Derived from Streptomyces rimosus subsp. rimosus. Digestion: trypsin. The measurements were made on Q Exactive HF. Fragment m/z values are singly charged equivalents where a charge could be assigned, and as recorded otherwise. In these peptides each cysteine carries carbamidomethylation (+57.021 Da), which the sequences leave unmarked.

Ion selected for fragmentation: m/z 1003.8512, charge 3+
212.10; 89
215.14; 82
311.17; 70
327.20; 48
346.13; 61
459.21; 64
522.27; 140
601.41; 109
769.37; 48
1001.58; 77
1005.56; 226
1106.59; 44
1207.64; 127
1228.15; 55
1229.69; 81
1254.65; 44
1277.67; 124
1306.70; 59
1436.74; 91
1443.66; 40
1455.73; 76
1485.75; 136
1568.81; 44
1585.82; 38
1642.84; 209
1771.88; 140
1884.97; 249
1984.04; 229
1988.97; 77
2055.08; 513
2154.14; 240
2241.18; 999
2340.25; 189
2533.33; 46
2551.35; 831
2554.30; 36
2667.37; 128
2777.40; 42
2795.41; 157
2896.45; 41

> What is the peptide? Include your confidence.
LTEDPNVSVAVIEGGPSDIDREDVLTLR
Assignment confidence: very strong, 99%

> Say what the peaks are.
y5 (601.41); y8 (1001.58); y10 (1229.69); y14 (1585.82); y15 (1642.84); y16 (1771.88); y17 (1884.97); y18 (1984.04); y19 (2055.08); y20 (2154.14); y21 (2241.18); y22 (2340.25); y24 (2551.35); y26 (2795.41); y27 (2896.45); b2 (215.14); b4 (459.21); b7 (769.37); y14-NH3 (1568.81); y24-H2O (2533.33); y26-H2O (2777.40); internal-PN (212.10); internal-PNV (311.17); internal-TED (346.13)

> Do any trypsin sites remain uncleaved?
missed=1; after R21.

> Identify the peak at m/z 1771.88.
m/z 1771.88 is assigned as y16, that is, the last 16 residues (EGGPSDIDREDVLTLR), charge 1+.

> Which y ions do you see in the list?
y5, y8, y10, y14, y15, y16, y17, y18, y19, y20, y21, y22, y24, y26 and y27.

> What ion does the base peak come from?
m/z 2241.18 corresponds to y21, i.e. the last 21 residues (SVAVIEGGPSDIDREDVLTLR), charge 1+.